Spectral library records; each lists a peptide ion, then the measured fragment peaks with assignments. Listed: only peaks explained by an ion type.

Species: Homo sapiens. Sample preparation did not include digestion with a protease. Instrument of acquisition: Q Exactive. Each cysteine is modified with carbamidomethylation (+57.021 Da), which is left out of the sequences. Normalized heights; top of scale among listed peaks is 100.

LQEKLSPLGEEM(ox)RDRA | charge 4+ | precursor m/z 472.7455
173.1288 ... 2 int. LS-CO
183.1499 ... 7 int. PL-CO
201.1244 ... 2 int. LS
211.1451 ... 2 int. PL
225.1239 ... 5 b2-NH3
240.1345 ... 10 int. EK-H2O
242.1506 ... 10 b2
246.1565 ... 8 y2
258.1448 ... 2 int. EK
371.1896 ... 2 b3
482.2631 ... 6 b4-NH3
499.2892 ... 2 b4
584.3776 ... 2 a5
594.3608 ... 3 b5-H2O
600.3215 ... 6 y5-CH4SO
612.3754 ... 3 b5
664.3185 ... 7 y5
671.4101 ... 5 a6
681.3926 ... 3 b6-H2O
699.4069 ... 11 b6
729.3646 ... 3 y6-CH4SO
778.4441 ... 2 b7-H2O
796.4594 ... 4 b7
915.4255 ... 44 y8-CH4SO
961.4148 ... 2 y8-H2O
979.4276 ... 64 y8
1028.5137 ... 29 y9-CH4SO
1092.5128 ... 37 y9
1125.5662 ... 74 y10-CH4SO
1189.5647 ... 100 y10
1212.6012 ... 37 y11-CH4SO
1258.5845 ... 4 y11-H2O
1276.6016 ... 44 y11
1325.6838 ... 31 y12-CH4SO
1389.6814 ... 37 y12
1453.7800 ... 10 y13-CH4SO
1517.7814 ... 15 y13
1628.8105 ... 16 y14-H2O
1756.8585 ... 74 y15-H2O
Match confidence: 99%

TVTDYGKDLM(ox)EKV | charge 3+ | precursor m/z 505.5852
136.0760 ... 18 Y immonium
173.1289 ... 100 a2
186.1241 ... 3 int. GK
189.0874 ... 4 int. TD-CO
201.1239 ... 22 b2
217.0821 ... 10 int. TD
246.1816 ... 5 y2
522.2598 ... 3 y4
575.2932 ... 2 y10-CH4SO²⁺
607.2915 ... 9 y10²⁺
635.3461 ... 3 y5
750.3729 ... 3 y6
871.4885 ... 3 y8-CH4SO
917.4739 ... 2 y8-H2O
935.4888 ... 15 y8
1098.5500 ... 27 y9
1250.6263 ... 10 y11-CH4SO
1296.6138 ... 6 y11-H2O
1314.6279 ... 55 y11
Match confidence: 99%

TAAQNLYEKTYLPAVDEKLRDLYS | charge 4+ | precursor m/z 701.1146
101.0715 ... 12 Q immonium
136.0758 ... 17 Y immonium
141.1022 ... 5 int. PA-CO
145.0972 ... 47 a2
169.0971 ... 8 int. PA
173.0921 ... 32 b2
244.1292 ... 3 b3
269.1125 ... 3 y2
314.1454 ... 4 int. AQN
383.1927 ... 4 int. PAVD
653.3251 ... 4 y5
766.4061 ... 7 y6
894.5052 ... 5 y7
1023.5419 ... 10 y8
1138.5748 ... 10 y9
1237.6375 ... 9 y10
1308.6779 ... 3 y11
1405.7323 ... 59 y12
1518.8158 ... 11 y13
1782.9270 ... 10 y15
1911.0217 ... 7 y16
2040.0552 ... 6 y17
2203.1250 ... 17 y18
2316.2058 ... 14 y19
2430.2588 ... 23 y20
2540.2925 ... 18 y21-H2O
2558.3101 ... 19 y21
2629.3447 ... 100 y22
2700.3843 ... 15 y23
Match confidence: 99%